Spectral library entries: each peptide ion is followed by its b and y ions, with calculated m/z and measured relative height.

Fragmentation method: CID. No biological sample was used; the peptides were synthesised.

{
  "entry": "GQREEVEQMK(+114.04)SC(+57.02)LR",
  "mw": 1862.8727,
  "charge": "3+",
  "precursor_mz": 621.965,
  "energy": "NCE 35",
  "ms2": {"288.2030": [50, "y2"], "342.1884": [50, "b3"], "350.1747": [10, "b6++"], "389.2054": [130, "y5++"], "414.6960": [40, "b7++"], "448.2337": [180, "y3"], "454.7257": [220, "y6++"], "471.2310": [40, "b4"], "478.7253": [110, "b8++"], "518.7549": [60, "y7++"], "535.2657": [999, "y4"], "544.2455": [100, "b9++"], "583.2762": [50, "y8++"], "600.2736": [270, "b5"], "632.8105": [30, "y9++"], "665.3145": [150, "b10++"], "697.3318": [20, "y10++"], "699.3420": [300, "b6"], "708.8304": [40, "b11++"], "761.8530": [20, "y11++"], "777.4036": [450, "y5"], "788.8458": [40, "b12++"], "828.3846": [380, "b7"], "839.9036": [50, "y12++"], "845.3878": [110, "b13++"], "908.4441": [230, "y6"], "956.4432": [240, "b8"], "1036.5027": [60, "y7"], "1087.4836": [130, "b9"], "1165.5453": [10, "y8"]}
}

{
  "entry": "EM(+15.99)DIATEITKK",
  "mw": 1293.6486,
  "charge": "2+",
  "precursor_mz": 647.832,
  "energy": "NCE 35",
  "ms2": {"275.2078": [53, "y2"], "277.0853": [53, "b2"], "376.2554": [105, "y3"], "392.1122": [79, "b3"], "395.7371": [26, "y7++"], "452.2791": [184, "y8++"], "489.3395": [158, "y4"], "505.1963": [79, "b4"], "509.7926": [105, "y9++"], "574.7788": [263, "b10++"], "576.2334": [26, "b5"], "583.3103": [421, "y10++"], "618.3821": [184, "y5"], "719.4298": [473, "y6"], "790.4669": [999, "y7"], "903.5510": [210, "y8"], "919.4077": [79, "b8"], "1018.5779": [342, "y9"], "1020.4554": [79, "b9"], "1148.5504": [79, "b10"], "1165.6133": [210, "y10"]}
}

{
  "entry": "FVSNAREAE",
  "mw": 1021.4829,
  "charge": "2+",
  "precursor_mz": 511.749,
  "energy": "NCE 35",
  "ms2": {"148.0604": [20, "y1"], "219.0975": [310, "y2"], "247.1441": [210, "b2"], "334.1761": [40, "b3"], "388.6803": [50, "y7++"], "402.7036": [20, "b7++"], "438.2221": [140, "b8++"], "448.2191": [20, "b4"], "504.2412": [50, "y4"], "575.2784": [60, "y5"], "675.3573": [40, "b6"], "689.3213": [80, "y6"], "776.3533": [999, "y7"], "804.3999": [30, "b7"], "875.4218": [150, "y8"]}
}

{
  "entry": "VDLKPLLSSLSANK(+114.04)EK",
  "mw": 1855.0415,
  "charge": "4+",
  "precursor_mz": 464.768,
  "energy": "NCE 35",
  "ms2": {"147.1128": [20, "y1"], "173.4359": [20, "y3+++"], "215.1026": [170, "b2"], "259.6503": [20, "y3++"], "276.1554": [130, "y2"], "277.1708": [20, "b5++"], "316.6718": [90, "y4++"], "328.1867": [60, "b3"], "330.8453": [20, "y8+++"], "333.7129": [50, "b6++"], "352.1903": [120, "y5++"], "359.8560": [150, "y9+++"], "390.2549": [200, "b7++"], "395.7063": [170, "y6++"], "397.5507": [30, "y10+++"], "433.7709": [60, "b8++"], "435.2454": [10, "y11+++"], "452.2484": [250, "y7++"], "456.2816": [559, "b4"], "477.2870": [40, "b9++"], "495.7644": [120, "y8++"], "510.2946": [170, "y13+++"], "518.2933": [170, "y3"], "527.6384": [70, "b14+++"], "533.8290": [50, "b10++"], "539.2804": [480, "y9++"], "547.9893": [999, "y14+++"], "553.3344": [20, "b5"], "570.6526": [20, "b15+++"], "577.3450": [100, "b11++"], "586.3316": [879, "y15+++"], "595.8224": [100, "y10++"], "632.3362": [270, "y4"], "652.3644": [30, "y11++"], "666.4185": [160, "b6"], "669.8850": [30, "b13++"], "700.8908": [250, "y12++"], "703.3734": [100, "y5"], "764.9383": [20, "y13++"], "779.5026": [100, "b7"], "790.4053": [140, "y6"], "866.5346": [20, "b8"], "903.4894": [10, "y7"], "953.5666": [40, "b9"]}
}

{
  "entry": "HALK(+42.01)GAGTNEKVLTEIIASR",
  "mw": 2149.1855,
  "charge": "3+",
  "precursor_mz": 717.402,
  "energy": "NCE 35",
  "ms2": {"209.1033": [60, "b2"], "262.1510": [20, "y2"], "322.1874": [30, "b3"], "333.1881": [40, "y3"], "339.1901": [30, "b7++"], "344.7030": [10, "y6++"], "389.7140": [20, "b8++"], "395.2269": [20, "y7++"], "446.2722": [80, "y4"], "446.7354": [30, "b9++"], "451.7689": [10, "y8++"], "492.2929": [130, "b4"], "501.3031": [10, "y9++"], "511.2567": [60, "b10++"], "549.3143": [60, "b5"], "559.3562": [160, "y5"], "565.3506": [70, "y10++"], "575.3042": [20, "b11++"], "620.3515": [120, "b6"], "624.8384": [390, "b12++"], "629.8719": [40, "y11++"], "677.3729": [60, "b7"], "681.3804": [240, "b13++"], "686.8934": [60, "y12++"], "688.3988": [210, "y6"], "731.9042": [30, "b14++"], "737.4172": [40, "y13++"], "765.9279": [60, "y14++"], "778.4206": [70, "b8"], "789.4465": [400, "y7"], "796.4255": [90, "b15++"], "801.4465": [70, "y15++"], "829.9572": [350, "y16++"], "852.9676": [40, "b16++"], "892.4636": [90, "b9"], "902.5306": [490, "y8"], "909.5096": [70, "b17++"], "915.0100": [300, "y17++"], "945.0282": [70, "b18++"], "971.5520": [999, "y18++"], "988.5442": [50, "b19++"], "1001.5990": [350, "y9"], "1007.0706": [370, "y19++"], "1021.5062": [240, "b10"], "1129.6940": [50, "y10"], "1149.6011": [80, "b11"], "1258.7366": [10, "y11"]}
}

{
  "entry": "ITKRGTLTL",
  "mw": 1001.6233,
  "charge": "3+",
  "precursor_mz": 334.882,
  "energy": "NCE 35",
  "ms2": {"132.1019": [140, "y1"], "215.1390": [20, "b2"], "233.1496": [20, "y2"], "329.2057": [260, "b6++"], "385.7478": [50, "b7++"], "394.7531": [10, "y7++"], "436.2716": [999, "b8++"], "445.2769": [80, "y8++"], "657.4042": [20, "b6"]}
}

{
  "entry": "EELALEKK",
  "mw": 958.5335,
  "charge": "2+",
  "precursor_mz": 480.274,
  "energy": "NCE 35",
  "ms2": {"147.1128": [110, "y1"], "259.0925": [280, "b2"], "275.2078": [999, "y2"], "294.6894": [10, "y5++"], "351.2314": [270, "y6++"], "372.1765": [110, "b3"], "404.2504": [290, "y3"], "407.2213": [30, "b7++"], "415.7527": [200, "y7++"], "443.2137": [110, "b4"], "517.3344": [430, "y4"], "556.2977": [80, "b5"], "588.3715": [549, "y5"], "685.3403": [490, "b6"], "701.4556": [739, "y6"], "813.4352": [220, "b7"], "830.4982": [70, "y7"]}
}

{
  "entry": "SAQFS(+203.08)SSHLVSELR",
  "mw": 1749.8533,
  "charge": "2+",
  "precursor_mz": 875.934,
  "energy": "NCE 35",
  "ms2": {"287.1350": [150, "b3"], "288.2030": [629, "y2"], "417.2456": [330, "y3"], "427.2481": [120, "y7++"], "434.2034": [180, "b4"], "470.7642": [30, "y8++"], "504.2776": [999, "y4"], "514.2802": [340, "y9++"], "518.2225": [90, "b8++"], "603.3461": [649, "y5"], "624.2988": [30, "b10++"], "659.3359": [130, "y10++"], "716.4301": [629, "y6"], "724.3148": [10, "b5"], "732.3361": [50, "b12++"], "732.8701": [50, "y11++"], "788.8781": [30, "b13++"], "796.8994": [80, "y12++"], "811.3469": [350, "b6"], "832.4179": [619, "y13++"], "853.4890": [879, "y7"], "898.3788": [20, "b7"], "940.5211": [490, "y8"], "1027.5531": [799, "y9"], "1035.4377": [210, "b8"], "1148.5219": [300, "b9"], "1247.5902": [500, "b10"], "1317.6644": [20, "y10"], "1334.6223": [20, "b11"], "1463.6649": [300, "b12"], "1464.7329": [170, "y11"], "1576.7489": [140, "b13"]}
}

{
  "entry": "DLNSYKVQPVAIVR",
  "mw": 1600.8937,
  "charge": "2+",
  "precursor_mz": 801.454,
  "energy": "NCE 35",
  "ms2": {"274.1874": [20, "y2"], "343.1612": [40, "b3"], "387.2714": [40, "y3"], "430.1932": [70, "b4"], "458.3085": [70, "y4"], "505.3295": [60, "y9++"], "557.3770": [40, "y5"], "586.8611": [70, "y10++"], "593.2566": [60, "b5"], "608.3220": [20, "b11++"], "630.3771": [60, "y11++"], "654.4297": [839, "y6"], "687.3986": [130, "y12++"], "721.3515": [30, "b6"], "743.9407": [470, "y13++"], "782.4883": [819, "y7"], "820.4199": [210, "b7"], "881.5567": [999, "y8"], "948.4785": [180, "b8"], "1009.6517": [589, "y9"], "1144.5997": [30, "b10"], "1172.7150": [150, "y10"], "1215.6368": [30, "b11"], "1259.7471": [70, "y11"], "1328.7208": [20, "b12"], "1373.7899": [20, "y12"], "1427.7893": [40, "b13"]}
}

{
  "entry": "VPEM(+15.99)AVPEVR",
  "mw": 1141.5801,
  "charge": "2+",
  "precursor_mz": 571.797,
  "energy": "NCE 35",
  "ms2": {"175.1190": [20, "y1"], "197.1284": [20, "b2"], "274.1874": [360, "y2"], "326.1711": [30, "b3"], "409.2155": [20, "y7++"], "473.2065": [40, "b4"], "500.2827": [559, "y4"], "522.2631": [999, "y9++"], "544.2436": [150, "b5"], "599.3511": [100, "y5"], "643.3120": [220, "b6"], "670.3882": [130, "y6"], "817.4236": [100, "y7"], "869.4073": [280, "b8"], "946.4662": [120, "y8"], "968.4758": [20, "b9"]}
}

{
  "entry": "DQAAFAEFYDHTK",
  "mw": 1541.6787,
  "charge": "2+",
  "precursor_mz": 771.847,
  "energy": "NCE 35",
  "ms2": {"244.0928": [140, "b2"], "248.1605": [20, "y2"], "315.1299": [310, "b3"], "385.2194": [120, "y3"], "386.1670": [170, "b4"], "470.2140": [40, "y7++"], "500.2463": [130, "y4"], "505.7325": [30, "y8++"], "533.2354": [110, "b5"], "579.2667": [60, "y9++"], "604.2725": [100, "b6"], "614.7853": [140, "y10++"], "648.2700": [50, "b11++"], "650.3038": [490, "y11++"], "663.3097": [280, "y5"], "698.7938": [50, "b12++"], "714.3331": [370, "y12++"], "733.3151": [130, "b7"], "810.3781": [470, "y6"], "880.3835": [90, "b8"], "939.4207": [529, "y7"], "1010.4578": [999, "y8"], "1043.4469": [80, "b9"], "1157.5262": [879, "y9"], "1158.4739": [470, "b10"], "1228.5634": [340, "y10"], "1295.5327": [90, "b11"], "1299.6005": [250, "y11"], "1396.5804": [60, "b12"]}
}